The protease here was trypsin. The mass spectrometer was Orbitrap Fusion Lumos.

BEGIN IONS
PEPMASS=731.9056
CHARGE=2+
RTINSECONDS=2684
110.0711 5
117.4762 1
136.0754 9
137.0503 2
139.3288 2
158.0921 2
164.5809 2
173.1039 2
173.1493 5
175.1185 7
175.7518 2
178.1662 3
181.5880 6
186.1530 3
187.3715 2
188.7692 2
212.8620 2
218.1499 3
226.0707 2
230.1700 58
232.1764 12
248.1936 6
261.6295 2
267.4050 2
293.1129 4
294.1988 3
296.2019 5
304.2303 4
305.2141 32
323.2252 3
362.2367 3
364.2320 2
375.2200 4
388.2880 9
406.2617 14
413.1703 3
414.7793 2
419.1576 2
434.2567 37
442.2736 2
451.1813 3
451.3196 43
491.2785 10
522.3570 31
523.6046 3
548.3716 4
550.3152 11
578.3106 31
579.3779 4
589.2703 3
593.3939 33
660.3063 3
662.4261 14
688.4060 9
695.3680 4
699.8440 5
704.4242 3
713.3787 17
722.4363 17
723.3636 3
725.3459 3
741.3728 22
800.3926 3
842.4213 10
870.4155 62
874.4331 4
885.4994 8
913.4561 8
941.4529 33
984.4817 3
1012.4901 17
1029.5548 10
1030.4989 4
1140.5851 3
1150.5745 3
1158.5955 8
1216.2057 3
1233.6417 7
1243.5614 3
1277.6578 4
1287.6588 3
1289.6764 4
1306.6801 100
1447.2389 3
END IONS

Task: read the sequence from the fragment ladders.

The precursor at m/z 731.9056 with charge 2+ has a neutral mass of 1461.797 Da.

With water plus a proton (19.018) as the starting point, the y ladder from the C-terminus reads:
y1 451.3196: +432.3018 = K(+304.21)
y2 522.3570: +71.0374 = A
y3 593.3939: +71.0369 = A
y4 722.4363: +129.0424 = E
y5 885.4994: +163.0631 = Y
y7 1029.5548: +144.0554 = tentatively G + S, order unknown
Going from the last y ion to the whole peptide (MH+): 433.25 = E with the terminal +304.21

b ladder, starting at 1.007 for a proton, read from the N-terminus:
b1 434.2567: +433.2494 = E with the terminal +304.21
b2 491.2785: +57.0218 = G
b3 578.3106: +87.0321 = S
b4 741.3728: +163.0622 = Y
b5 870.4155: +129.0427 = E
b6 941.4529: +71.0374 = A
b7 1012.4901: +71.0372 = A
Beyond the last b ion, up to the whole peptide (MH+, less water): 432.30 = K(+304.21)

matched_peptide = [TMTpro]-EGSYEAAK[TMTpro]; calculated_mass = 1461.796 Da.

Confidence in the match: near certain
Ion assignments:
- 136.0754: imm Y
- 293.1129: int(YE)
- 305.2141: cleaved tag
- 406.2617: a1
- 434.2567: b1
- 451.1813: int(SYEA)
- 451.3196: y1
- 491.2785: b2
- 522.3570: y2
- 550.3152: a3
- 578.3106: b3
- 593.3939: y3
- 704.4242: y4-H2O
- 713.3787: a4
- 722.4363: y4
- 723.3636: b4-H2O
- 741.3728: b4
- 842.4213: a5
- 870.4155: b5
- 885.4994: y5
- 913.4561: a6
- 941.4529: b6
- 1012.4901: b7
- 1029.5548: y7